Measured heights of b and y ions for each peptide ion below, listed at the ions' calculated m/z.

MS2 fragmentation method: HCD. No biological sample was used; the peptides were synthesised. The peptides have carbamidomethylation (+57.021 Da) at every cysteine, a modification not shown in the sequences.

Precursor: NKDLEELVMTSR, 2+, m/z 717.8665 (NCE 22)
(175.12 102) <y1>
(243.15 435) <b2>
(262.15 77) <y2>
(358.17 359) <b3>
(363.20 179) <y3>
(471.26 307) <b4>
(494.24 461) <y4>
(593.31 359) <y5>
(600.30 282) <b5>
(660.85 282) <y11^2>
(706.39 282) <y6>
(729.34 154) <b6>
(835.43 435) <y7>
(842.43 179) <b7>
(941.49 205) <b8>
(964.48 461) <y8>
(1072.53 102) <b9>
(1077.56 384) <y9>
(1173.58 51) <b10>
(1192.59 999) <y10>

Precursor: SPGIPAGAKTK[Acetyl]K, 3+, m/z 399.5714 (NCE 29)
(147.11 60) <y1>
(185.09 60) <b2>
(242.11 60) <b3>
(273.68 20) <y4^2>
(317.22 30) <y2>
(337.71 30) <y6^2>
(373.23 70) <y7^2>
(418.27 70) <y3>
(421.76 999) <y8^2>
(478.30 50) <y9^2>
(506.81 90) <y10^2>
(546.36 30) <y4>
(617.40 20) <y5>
(674.42 140) <y6>
(745.46 100) <y7>
(842.51 180) <y8>

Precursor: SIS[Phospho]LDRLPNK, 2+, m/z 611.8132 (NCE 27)
(147.11 430) <y1>
(201.12 340) <b2>
(261.16 210) <y2>
(358.21 999) <y3>
(368.12 150) <b3>
(428.26 160) <y7^2>
(471.29 140) <y4>
(511.76 579) <y8^2>
(627.39 440) <y5>
(742.42 470) <y6>
(752.33 180) <b6>
(855.50 390) <y7>
(865.42 360) <b7>
(1022.50 380) <y8>
(1076.51 140) <b9>

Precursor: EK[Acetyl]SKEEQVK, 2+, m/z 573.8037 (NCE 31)
(147.11 759) <y1>
(246.18 160) <y2>
(300.16 260) <b2>
(509.28 200) <y8^2>
(632.33 230) <y5>
(847.45 999) <y7>
(901.43 170) <b7>

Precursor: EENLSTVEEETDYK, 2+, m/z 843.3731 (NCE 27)
(147.11 50) <y1>
(259.09 160) <b2>
(310.18 160) <y2>
(373.14 400) <b3>
(425.20 80) <y3>
(486.22 140) <b4>
(526.25 120) <y4>
(573.25 60) <b5>
(655.29 110) <y5>
(674.30 20) <b6>
(714.33 10) <y12^2>
(773.37 20) <b7>
(784.34 170) <y6>
(902.41 10) <b8>
(913.38 509) <y7>
(1012.45 330) <y8>
(1113.49 500) <y9>
(1200.53 999) <y10>
(1313.61 130) <y11>
(1427.65 110) <y12>

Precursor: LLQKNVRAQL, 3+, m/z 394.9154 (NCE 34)
(132.10 430) <y1>
(227.18 350) <b2>
(260.16 30) <y2>
(293.69 40) <y5^2>
(355.23 70) <b3>
(414.76 200) <y7^2>
(426.77 150) <b7^2>
(478.79 70) <y8^2>
(487.30 370) <y4>
(526.32 70) <b9^2>
(535.33 70) <y9^2>
(586.37 500) <y5>
(597.37 60) <b5>
(700.41 999) <y6>
(828.51 699) <y7>
(956.56 60) <y8>

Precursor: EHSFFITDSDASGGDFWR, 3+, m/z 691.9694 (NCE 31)
(175.12 220) <y1>
(267.11 210) <b2>
(312.15 10) <y4^2>
(354.14 90) <b3>
(361.20 80) <y2>
(381.18 20) <b6^2>
(412.69 60) <y7^2>
(431.71 30) <b7^2>
(489.22 20) <b8^2>
(501.21 90) <b4>
(508.27 370) <y3>
(623.29 80) <y4>
(648.28 529) <b5>
(680.32 330) <y5>
(737.34 939) <y6>
(761.36 509) <b6>
(824.37 999) <y7>
(862.41 120) <b7>
(895.41 400) <y8>
(977.44 90) <b8>
(1010.43 160) <y9>
(1097.46 60) <y10>
(1179.50 90) <b10>
(1212.49 60) <y11>
(1313.54 20) <y12>

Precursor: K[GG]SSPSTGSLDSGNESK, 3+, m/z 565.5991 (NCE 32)
(147.11 30) <y1>
(234.14 120) <y2>
(311.15 20) <y6^2>
(330.18 50) <b2>
(363.19 30) <y3>
(380.19 10) <b7^2>
(417.21 120) <b3>
(423.70 40) <b8^2>
(425.20 20) <y8^2>
(477.23 40) <y4>
(514.26 20) <b4>
(534.25 170) <y5>
(601.29 100) <b5>
(621.28 490) <y6>
(639.79 20) <y13^2>
(702.34 60) <b6>
(736.31 999) <y7>
(759.36 140) <b7>
(846.40 230) <b8>
(849.39 190) <y8>
(936.43 100) <y9>
(993.45 90) <y10>
(1094.50 20) <y11>

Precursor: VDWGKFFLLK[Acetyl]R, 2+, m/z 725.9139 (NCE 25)
(175.12 40) <y1>
(215.10 20) <b2>
(345.22 30) <y2>
(401.18 30) <b3>
(458.20 70) <b4>
(458.31 50) <y3>
(497.32 50) <y7^2>
(525.83 60) <y8^2>
(571.39 50) <y4>
(586.30 50) <b5>
(618.87 999) <y9^2>
(676.38 120) <y10^2>
(718.46 150) <y5>
(733.37 60) <b6>
(865.53 300) <y6>
(880.44 40) <b7>
(993.62 40) <y7>
(1050.65 100) <y8>
(1106.60 20) <b9>
(1236.73 30) <y9>
(1276.71 30) <b10>

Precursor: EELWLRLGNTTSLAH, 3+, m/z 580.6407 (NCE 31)
(156.08 999) <y1>
(227.11 310) <y2>
(259.09 300) <b2>
(340.20 60) <y3>
(372.18 70) <b3>
(427.23 170) <y4>
(528.28 110) <y5>
(535.29 260) <y10^2>
(591.83 769) <y11^2>
(629.33 60) <y6>
(684.87 599) <y12^2>
(741.41 320) <y13^2>
(800.39 40) <y8>

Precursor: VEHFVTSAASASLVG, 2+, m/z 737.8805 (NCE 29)
(175.11 621) <y2>
(366.18 162) <b3>
(436.22 270) <b8^2>
(471.74 459) <b9^2>
(513.25 270) <b4>
(515.25 729) <b10^2>
(550.77 378) <b11^2>
(594.29 648) <b12^2>
(612.31 378) <b5>
(871.43 405) <b8>
(942.47 999) <b9>
(1029.50 324) <b10>
(1187.57 486) <b12>